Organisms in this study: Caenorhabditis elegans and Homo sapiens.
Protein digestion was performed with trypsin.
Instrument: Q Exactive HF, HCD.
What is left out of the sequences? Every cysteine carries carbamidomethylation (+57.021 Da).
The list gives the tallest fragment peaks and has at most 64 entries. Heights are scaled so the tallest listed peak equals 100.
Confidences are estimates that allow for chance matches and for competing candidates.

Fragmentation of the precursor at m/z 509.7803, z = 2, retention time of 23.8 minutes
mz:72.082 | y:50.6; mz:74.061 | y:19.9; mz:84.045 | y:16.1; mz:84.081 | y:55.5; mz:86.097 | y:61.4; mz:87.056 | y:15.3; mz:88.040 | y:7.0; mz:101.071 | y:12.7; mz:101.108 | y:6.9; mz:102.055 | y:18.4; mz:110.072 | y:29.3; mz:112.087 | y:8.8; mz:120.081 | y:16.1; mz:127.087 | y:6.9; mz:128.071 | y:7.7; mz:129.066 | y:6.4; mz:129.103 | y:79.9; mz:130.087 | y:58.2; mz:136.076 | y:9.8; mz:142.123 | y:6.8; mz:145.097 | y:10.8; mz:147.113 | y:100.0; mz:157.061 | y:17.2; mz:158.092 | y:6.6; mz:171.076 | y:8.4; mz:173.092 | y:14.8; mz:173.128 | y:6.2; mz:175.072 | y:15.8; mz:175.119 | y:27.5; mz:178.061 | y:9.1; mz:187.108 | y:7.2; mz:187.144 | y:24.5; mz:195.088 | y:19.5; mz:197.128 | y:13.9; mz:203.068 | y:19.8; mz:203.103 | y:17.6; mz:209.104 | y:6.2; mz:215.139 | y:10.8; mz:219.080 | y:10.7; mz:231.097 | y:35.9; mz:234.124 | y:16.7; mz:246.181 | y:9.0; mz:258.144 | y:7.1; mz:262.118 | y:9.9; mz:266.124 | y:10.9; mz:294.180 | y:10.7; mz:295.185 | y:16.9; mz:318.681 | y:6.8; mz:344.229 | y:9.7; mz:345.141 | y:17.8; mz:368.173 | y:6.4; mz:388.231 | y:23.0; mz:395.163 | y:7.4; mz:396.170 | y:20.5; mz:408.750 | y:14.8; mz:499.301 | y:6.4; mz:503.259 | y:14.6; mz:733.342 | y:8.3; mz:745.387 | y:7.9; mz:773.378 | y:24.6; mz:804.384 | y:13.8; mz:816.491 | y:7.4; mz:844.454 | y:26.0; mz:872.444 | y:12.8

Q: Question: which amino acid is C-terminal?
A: The residue is lysine (K).

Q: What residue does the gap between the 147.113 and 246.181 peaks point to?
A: With a residue mass of 99.068, valine (V) matches the gap of 99.068.

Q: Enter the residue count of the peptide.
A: A total of 9 residues.

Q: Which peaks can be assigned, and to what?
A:
- 72.082: imm V
- 74.061: imm T
- 84.045: imm E-H2O
- 84.081: imm K-NH3
- 86.097: imm L/I
- 88.040: imm D
- 101.108: imm K
- 102.055: imm E
- 112.087: imm R-NH3
- 129.103: y1-H2O
- 130.087: y1-NH3
- 147.113: y1
- 175.072: a2
- 203.068: b2
- 246.181: y2
- 344.229: y6^2
- 408.750: y7^2
- 745.387: a7
- 773.378: b7
- 816.491: y7
- 844.454: a8
- 872.444: b8

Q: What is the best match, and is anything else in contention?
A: SDEIRATVK (firm, 99%)

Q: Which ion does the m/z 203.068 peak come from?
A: The signal at m/z 203.068 is annotated b2: the first 2 residues (SD), charge 1+.